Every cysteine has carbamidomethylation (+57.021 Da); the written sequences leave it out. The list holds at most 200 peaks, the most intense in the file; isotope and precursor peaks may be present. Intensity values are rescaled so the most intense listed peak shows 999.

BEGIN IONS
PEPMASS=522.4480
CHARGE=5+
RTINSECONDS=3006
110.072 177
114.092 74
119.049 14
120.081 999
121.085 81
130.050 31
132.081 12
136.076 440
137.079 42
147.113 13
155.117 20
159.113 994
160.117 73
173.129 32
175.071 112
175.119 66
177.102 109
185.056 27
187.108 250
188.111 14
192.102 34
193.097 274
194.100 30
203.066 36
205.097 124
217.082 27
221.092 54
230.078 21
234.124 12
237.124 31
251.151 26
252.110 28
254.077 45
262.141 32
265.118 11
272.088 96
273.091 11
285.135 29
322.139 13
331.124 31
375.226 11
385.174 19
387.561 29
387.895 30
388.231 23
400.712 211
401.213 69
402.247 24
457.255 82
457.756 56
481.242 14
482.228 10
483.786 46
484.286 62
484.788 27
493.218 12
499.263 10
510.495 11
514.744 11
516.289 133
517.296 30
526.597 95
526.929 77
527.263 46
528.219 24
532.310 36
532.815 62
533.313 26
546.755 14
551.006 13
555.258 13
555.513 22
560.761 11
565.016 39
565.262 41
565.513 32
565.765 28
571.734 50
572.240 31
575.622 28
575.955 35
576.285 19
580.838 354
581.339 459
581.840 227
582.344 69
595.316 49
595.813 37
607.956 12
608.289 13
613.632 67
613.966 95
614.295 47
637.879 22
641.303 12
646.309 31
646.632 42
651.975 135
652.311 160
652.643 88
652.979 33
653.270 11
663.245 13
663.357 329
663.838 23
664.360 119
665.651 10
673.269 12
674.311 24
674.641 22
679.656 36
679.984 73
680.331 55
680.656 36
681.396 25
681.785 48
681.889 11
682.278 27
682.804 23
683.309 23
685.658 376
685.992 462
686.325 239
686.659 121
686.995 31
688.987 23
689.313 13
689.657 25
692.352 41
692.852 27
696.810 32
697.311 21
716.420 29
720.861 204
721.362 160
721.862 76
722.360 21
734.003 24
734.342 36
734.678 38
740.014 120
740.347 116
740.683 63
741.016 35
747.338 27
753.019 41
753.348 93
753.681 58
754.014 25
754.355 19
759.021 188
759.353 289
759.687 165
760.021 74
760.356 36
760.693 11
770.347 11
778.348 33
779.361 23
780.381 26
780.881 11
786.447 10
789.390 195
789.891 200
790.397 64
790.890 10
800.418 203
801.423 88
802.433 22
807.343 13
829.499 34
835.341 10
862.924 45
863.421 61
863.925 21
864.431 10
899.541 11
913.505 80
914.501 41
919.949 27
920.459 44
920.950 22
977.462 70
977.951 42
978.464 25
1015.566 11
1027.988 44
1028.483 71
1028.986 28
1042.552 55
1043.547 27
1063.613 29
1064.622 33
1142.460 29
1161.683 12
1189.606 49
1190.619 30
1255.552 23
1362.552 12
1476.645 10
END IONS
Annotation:
y1	175.119
y3	402.247
y4	516.289
y5	663.357
y6	800.418
y6^2	400.712
y7	913.505
y7^2	457.255
y8	1042.552
y9	1189.606
y9^2	595.316
y10^2	663.838
y11^2	692.352
y12^2	720.861
y13^2	789.390
y13^3	526.597
y14^2	862.924
y14^3	575.622
y15^2	919.949
y15^3	613.632
y16^2	977.462
y16^3	651.975
y17^2	1027.988
y17^3	685.658
y18^3	740.014
y19^3	759.021
b2	187.108
y4-NH3	499.263
y13-H2O^2	780.381
a2	159.113
FG-CO internal	177.102
GY-CO internal	193.097
FG internal	205.097
TD internal	217.082
GY internal	221.092
DN internal	230.078
YT-CO internal	237.124
IH internal	251.151
HGG internal	252.110
YT internal	265.118
FH internal	285.135
GYT internal	322.139
TDN internal	331.124
HFEI internal	527.263
immonium H	110.072
immonium F	120.081
immonium Y	136.076
immonium F M+1	121.085
immonium Y M+1	137.079
a2 M+1	160.117
b2 M+1	188.111
GY-CO internal M+1	194.100
y6^2 M+1	401.213
y7^2 M+1	457.756
y4 M+1	517.296
y13^3 M+1	526.929
y14^3 M+1	575.955
y14^3 M+2	576.285
y9^2 M+1	595.813
y15^3 M+1	613.966
y15^3 M+2	614.295
y16^3 M+1	652.311
y16^3 M+2	652.643
y16^3 M+3	652.979
y5 M+1	664.360
y17^3 M+1	685.992
y17^3 M+2	686.325
y17^3 M+3	686.659
y11^2 M+1	692.852
y12^2 M+1	721.362
y12^2 M+2	721.862
y12^2 M+3	722.360
y18^3 M+1	740.347
y18^3 M+2	740.683
y18^3 M+3	741.016
y19^3 M+1	759.353
y19^3 M+2	759.687
y19^3 M+3	760.021
y13-H2O^2 M+1	780.881
y13^2 M+1	789.891
y13^2 M+2	790.397
y6 M+1	801.423
y6 M+2	802.433
y14^2 M+1	863.421
y14^2 M+2	863.925
y14^2 M+3	864.431
y7 M+1	914.501
y15^2 M+1	920.459
y17^2 M+1	1028.483
y17^2 M+2	1028.986
y8 M+1	1043.547
y9 M+1	1190.619
Top candidate: SVFGYTDNFHGGHFEIHFNQVR
Certainty: 99%
Alternative assignments: none
Molecular formula: C120H162N34O33 | Calculated mass: 2607.2044 Da | Matched intensity: 72% | Organism: Homo sapiens | Residues whose order the peaks leave open: S1-V2, Q20-V21

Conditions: organism=Homo sapiens. The fragmentation method was HCD.